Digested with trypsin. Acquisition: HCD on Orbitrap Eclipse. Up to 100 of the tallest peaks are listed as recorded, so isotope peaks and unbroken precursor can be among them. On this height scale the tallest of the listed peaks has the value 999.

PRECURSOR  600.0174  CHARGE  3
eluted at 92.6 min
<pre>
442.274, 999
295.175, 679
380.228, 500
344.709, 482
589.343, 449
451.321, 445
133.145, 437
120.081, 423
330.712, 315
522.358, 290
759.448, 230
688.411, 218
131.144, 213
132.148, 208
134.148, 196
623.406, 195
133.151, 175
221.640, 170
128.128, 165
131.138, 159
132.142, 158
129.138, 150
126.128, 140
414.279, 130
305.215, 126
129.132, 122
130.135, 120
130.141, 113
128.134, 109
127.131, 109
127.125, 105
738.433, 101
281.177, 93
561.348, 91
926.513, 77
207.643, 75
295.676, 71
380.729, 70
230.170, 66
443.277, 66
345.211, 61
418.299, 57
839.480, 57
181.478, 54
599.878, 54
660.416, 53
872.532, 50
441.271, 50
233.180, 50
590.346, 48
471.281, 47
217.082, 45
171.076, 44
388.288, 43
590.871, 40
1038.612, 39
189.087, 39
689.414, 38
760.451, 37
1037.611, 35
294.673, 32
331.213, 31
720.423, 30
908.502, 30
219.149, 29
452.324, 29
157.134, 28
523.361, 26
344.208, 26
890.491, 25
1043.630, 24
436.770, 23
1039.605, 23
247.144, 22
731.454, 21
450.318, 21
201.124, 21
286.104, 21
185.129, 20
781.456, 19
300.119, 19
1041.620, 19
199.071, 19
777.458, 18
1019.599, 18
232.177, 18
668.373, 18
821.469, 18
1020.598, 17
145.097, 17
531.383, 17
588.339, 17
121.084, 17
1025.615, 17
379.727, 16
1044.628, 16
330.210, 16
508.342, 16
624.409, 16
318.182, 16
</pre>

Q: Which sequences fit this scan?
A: (tmtpro)-HFVALSTN(deam)TAK(tmtpro) 0.99

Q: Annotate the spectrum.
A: Imm-F = 120.081; Imm-F+i = 121.084; reporter ion = 126.128; reporter ion = 127.125; reporter ion = 127.131; reporter ion = 128.128; reporter ion = 128.134; reporter ion = 129.132; reporter ion = 129.138; reporter ion = 130.135; reporter ion = 130.141; reporter ion = 131.138; reporter ion = 131.144; reporter ion = 132.142; reporter ion = 132.148; reporter ion = 133.145; reporter ion = 133.151; reporter ion = 134.148; int(AL-28) = 157.134; int(ST-18) = 171.076; int(AL) = 185.129; int(ST) = 189.087; int(TN(deam)-18) = 199.071; int(LS) = 201.124; int(TN(deam)) = 217.082; int(FV-28) = 219.149; b1(2+) = 221.640; int(FV) = 247.144; b2(2+) = 295.175; b2(2+)+i = 295.676; cleaved tag = 305.215; int(FVA) = 318.182; b3(2+) = 344.709; b3(2+)+i = 345.211; b4(2+) = 380.228; b4(2+)+i = 380.729; a1 = 414.279; b5(2+) = 436.770; b1 = 442.274; b1+i = 443.277; y1 = 451.321; y1+i = 452.324; b6-18(2+) = 471.281; y2 = 522.358; y2+i = 523.361; a2 = 561.348; b2 = 589.343; b2+i = 590.346; y3 = 623.406; y3+i = 624.409; a3 = 660.416; b3 = 688.411; b3+i = 689.414; y4-18 = 720.423; a4 = 731.454; y4 = 738.433; b4 = 759.448; b4+i = 760.451; y5-18 = 821.469; y5 = 839.480; b5 = 872.532; y6-18 = 908.502; y6 = 926.513